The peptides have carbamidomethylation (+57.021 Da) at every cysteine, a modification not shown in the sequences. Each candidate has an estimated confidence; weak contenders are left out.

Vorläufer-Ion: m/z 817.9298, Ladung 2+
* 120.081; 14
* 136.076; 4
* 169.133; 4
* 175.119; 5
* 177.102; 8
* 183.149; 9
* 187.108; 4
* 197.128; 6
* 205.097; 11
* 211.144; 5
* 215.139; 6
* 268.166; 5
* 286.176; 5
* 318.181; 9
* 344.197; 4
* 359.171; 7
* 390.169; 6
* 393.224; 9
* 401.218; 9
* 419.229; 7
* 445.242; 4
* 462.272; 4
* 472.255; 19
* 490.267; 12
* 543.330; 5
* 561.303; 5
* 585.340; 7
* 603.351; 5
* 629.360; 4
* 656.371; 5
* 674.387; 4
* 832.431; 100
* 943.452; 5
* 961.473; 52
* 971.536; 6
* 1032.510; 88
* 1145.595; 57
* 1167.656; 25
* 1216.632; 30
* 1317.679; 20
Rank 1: GFLTALAEPLNDAFR
Probability correct: 99%
Other possibilities: none
Chemical formula: C75H115N19O22
Monoisotopic mass: 1633.8464 Da
Mass error: -0.8 ppm
Bonds covered: 9 of 14
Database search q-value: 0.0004
Fragment ions:
  832.43 y7
  1032.51 y9
  1145.60 y10
  961.47 y8
  1216.63 y11
  1317.68 y12
  472.26 b5-H2O
  120.08 imm. F
  490.27 b5
  205.10 b2
  318.18 b3
  183.15 int. PL-CO
  401.22 b4-H2O
  393.22 y3
  177.10 a2
  585.34 b6-H2O
  419.23 b4
  215.14 int. LT
  197.13 int. LT-H2O
  211.14 int. PL
  286.18 int. LTA
  603.35 b6
  175.12 y1
  656.37 b7-H2O
  268.17 int. LTA-H2O
  674.39 b7
  462.27 a5

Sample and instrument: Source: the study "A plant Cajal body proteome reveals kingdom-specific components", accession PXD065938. The biological material was derived from Nicotiana benthamiana. Proteolysis: trypsin. Peaks come from MaxQuant's processed lists, in which most multiply charged fragments are given as 1+.